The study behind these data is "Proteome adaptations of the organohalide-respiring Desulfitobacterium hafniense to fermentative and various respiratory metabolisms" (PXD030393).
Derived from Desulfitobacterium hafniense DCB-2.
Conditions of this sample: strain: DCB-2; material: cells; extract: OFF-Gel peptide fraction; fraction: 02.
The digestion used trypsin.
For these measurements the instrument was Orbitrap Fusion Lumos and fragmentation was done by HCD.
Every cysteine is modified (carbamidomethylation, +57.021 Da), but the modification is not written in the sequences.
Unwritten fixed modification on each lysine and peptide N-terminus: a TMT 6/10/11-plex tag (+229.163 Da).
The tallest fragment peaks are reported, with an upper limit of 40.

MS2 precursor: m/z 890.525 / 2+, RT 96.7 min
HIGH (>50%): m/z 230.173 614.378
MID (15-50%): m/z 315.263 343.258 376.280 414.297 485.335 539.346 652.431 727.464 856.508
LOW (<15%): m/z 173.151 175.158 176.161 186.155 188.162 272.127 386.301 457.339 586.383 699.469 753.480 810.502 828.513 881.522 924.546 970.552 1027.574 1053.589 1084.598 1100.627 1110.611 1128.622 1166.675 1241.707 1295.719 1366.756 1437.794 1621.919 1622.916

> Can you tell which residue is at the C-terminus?
That is lysine (K).

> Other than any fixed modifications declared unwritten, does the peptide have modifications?
No, there is none to report.

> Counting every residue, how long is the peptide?
The peptide has 12 residues.

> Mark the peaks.
* 230.173 = whole tag
* 272.127 = AAE internal
* 315.263 = a1
* 343.258 = b1
* 376.280 = y1
* 386.301 = a2
* 414.297 = b2
* 457.339 = a3
* 485.335 = b3
* 539.346 = y2
* 586.383 = a4
* 614.378 = b4
* 652.431 = y3
* 699.469 = a5
* 727.464 = b5
* 753.480 = y4
* 810.502 = y5
* 828.513 = a6
* 856.508 = b6
* 881.522 = precursor-H2O^2
* 924.546 = y6
* 970.552 = b7
* 1027.574 = b8
* 1053.589 = y7
* 1100.627 = a9
* 1110.611 = b9-H2O
* 1128.622 = b9
* 1166.675 = y8
* 1241.707 = b10
* 1295.719 = y9
* 1366.756 = y10
* 1437.794 = y11

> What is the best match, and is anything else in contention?
LAAELENGTLYK
Assignment confidence: 0.99

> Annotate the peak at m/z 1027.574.
The signal at m/z 1027.574 corresponds to b8, namely the first 8 residues (LAAELENG), charge 1+.